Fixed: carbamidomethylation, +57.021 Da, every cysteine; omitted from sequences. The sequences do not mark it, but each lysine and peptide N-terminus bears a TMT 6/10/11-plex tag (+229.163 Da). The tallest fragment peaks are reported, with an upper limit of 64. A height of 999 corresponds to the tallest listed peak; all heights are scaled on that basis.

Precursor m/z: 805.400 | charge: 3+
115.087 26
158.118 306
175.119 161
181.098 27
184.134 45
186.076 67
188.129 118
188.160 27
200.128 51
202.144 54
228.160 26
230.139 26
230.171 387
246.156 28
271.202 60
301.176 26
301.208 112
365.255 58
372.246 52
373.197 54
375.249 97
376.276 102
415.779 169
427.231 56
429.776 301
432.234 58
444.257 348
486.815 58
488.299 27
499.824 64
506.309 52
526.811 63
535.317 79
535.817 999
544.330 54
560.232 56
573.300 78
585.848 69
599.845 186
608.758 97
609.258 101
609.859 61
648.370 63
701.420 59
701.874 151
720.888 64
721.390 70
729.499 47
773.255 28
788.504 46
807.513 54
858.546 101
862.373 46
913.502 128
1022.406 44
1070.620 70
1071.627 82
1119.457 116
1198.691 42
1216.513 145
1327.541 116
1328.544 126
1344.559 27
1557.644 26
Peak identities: 535.817 b6++ | 230.171 cleaved tag | 444.257 y4 | 429.776 b4++ | 599.845 b7++ | 175.119 y1 | 1216.513 y10 | 1328.544 y11-NH3 iso1 | 1119.457 y9 | 1327.541 y11-NH3 | 301.208 b1 | 609.258 y10++ iso1 | 858.546 b4 | 608.758 y10++ | 1071.627 b6 iso1 | 573.300 y5 | 1070.620 b6 | 526.811 b6-H2O++ | 648.370 b8++ | 365.255 b3++ | 427.231 y4-NH3 | 560.232 y9++ | 372.246 b2 | 729.499 b3 | 862.373 y7 | 1022.406 y8 | 1198.691 b7 | 246.156 y2 | 773.255 int. PPCCEE | 1344.559 y11
Rank 1: AAKEPDQPPCCEEPTAR
Reliability: firm, 99%
Intensity explained: 63% | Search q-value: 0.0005 | Precursor neutral mass: 2413.178 Da | Stretches of unproven order: P5-D6, C11-E12, P14-T15

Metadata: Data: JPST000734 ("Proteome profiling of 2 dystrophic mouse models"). Origin (species): Mus musculus. The sample was digested using trypsin. Which instrument and fragmentation? Q Exactive and HCD.